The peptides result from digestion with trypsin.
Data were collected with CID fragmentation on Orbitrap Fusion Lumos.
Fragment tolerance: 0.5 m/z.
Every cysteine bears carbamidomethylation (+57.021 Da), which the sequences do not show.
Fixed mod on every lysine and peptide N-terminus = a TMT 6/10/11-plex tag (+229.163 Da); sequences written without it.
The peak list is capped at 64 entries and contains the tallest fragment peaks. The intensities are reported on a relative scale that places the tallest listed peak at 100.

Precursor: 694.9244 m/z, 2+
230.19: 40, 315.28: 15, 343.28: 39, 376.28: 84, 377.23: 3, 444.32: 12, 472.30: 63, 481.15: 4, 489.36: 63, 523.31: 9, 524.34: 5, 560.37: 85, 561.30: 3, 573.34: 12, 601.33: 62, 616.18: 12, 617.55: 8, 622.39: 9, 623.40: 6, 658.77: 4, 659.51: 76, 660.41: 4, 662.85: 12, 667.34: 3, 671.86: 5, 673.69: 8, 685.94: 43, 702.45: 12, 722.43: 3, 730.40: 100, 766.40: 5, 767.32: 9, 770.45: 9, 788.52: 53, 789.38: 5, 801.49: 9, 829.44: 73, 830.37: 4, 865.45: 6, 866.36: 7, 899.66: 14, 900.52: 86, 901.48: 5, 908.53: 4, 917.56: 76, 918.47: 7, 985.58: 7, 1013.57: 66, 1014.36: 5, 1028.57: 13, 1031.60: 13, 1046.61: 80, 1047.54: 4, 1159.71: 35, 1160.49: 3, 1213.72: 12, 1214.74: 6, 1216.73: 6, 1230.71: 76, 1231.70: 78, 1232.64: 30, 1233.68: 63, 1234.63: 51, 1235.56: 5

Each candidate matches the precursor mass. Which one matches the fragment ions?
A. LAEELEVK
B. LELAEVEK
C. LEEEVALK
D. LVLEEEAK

C, peptide LEEEVALK. b and y ions that find a matching peak: 5 for A, 7 for B, 15 for C and 5 for D.

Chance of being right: 0.99
Peak identities: b4 at 730.40, b6 at 900.52, y3 at 560.37, y1 at 376.28, y7 at 1046.61, y4 at 659.51, y6 at 917.56, b5 at 829.44, b7 at 1013.57, y2 at 489.36, b2 at 472.30, b3 at 601.33, y5 at 788.52, parent-H2O^2 at 685.94, b1 at 343.28, a1 at 315.28, y7-H2O at 1028.57, a3 at 573.34, a4 at 702.45, a2 at 444.32, y5-H2O at 770.45, a5 at 801.49, a7 at 985.58, y6 M+1 at 918.47, y5 M+1 at 789.38, b6 M+1 at 901.48, b5 M+1 at 830.37, y7 M+1 at 1047.54, y4 M+1 at 660.41, y1 M+1 at 377.23, y3 M+1 at 561.30